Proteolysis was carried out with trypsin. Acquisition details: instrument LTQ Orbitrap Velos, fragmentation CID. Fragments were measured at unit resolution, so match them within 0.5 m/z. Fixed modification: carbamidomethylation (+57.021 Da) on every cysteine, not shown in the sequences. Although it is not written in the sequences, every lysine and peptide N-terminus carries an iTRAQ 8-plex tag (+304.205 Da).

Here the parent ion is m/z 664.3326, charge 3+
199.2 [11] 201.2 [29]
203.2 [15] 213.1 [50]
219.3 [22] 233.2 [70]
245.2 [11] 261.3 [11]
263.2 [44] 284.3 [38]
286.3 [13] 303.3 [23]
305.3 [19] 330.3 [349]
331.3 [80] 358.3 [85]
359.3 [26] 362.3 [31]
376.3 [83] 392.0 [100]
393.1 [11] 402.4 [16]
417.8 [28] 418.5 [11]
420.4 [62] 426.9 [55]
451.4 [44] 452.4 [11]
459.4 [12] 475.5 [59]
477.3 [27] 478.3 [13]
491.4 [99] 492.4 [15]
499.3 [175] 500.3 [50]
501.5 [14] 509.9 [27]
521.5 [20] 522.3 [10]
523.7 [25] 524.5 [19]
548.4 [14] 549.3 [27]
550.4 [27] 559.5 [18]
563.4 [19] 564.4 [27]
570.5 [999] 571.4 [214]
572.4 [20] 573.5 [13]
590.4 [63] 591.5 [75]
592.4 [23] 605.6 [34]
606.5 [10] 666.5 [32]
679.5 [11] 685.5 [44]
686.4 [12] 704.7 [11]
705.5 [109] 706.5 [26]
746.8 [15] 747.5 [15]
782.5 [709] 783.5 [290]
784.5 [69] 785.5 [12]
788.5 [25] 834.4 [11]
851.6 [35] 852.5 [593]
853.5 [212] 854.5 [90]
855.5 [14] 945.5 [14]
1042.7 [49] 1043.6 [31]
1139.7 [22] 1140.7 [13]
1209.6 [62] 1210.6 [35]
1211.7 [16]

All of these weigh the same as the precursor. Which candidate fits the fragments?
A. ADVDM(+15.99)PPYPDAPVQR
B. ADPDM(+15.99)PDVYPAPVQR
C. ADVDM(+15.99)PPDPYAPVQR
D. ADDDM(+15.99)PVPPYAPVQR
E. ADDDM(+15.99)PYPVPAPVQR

Result: A, ADVDM(+15.99)PPYPDAPVQR. Matches among the b and y ions: 18 for A, 9 for B, 14 for C, 8 for D and 8 for E.

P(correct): 99%
Peak identities:
303.3 y2
376.3 b1
392.0 y7²⁺
491.4 b2
492.4 b2+i
499.3 y4
500.3 y4+i
570.5 y5 or y10²⁺
590.4 b3
605.6 b8²⁺
685.5 y6
686.4 y6+i
705.5 b4
706.5 b4+i
782.5 y7
783.5 y7+i
852.5 b5
853.5 b5+i
1042.7 y9
1043.6 y9+i
1139.7 y10
1140.7 y10+i
1209.6 b8
1210.6 b8+i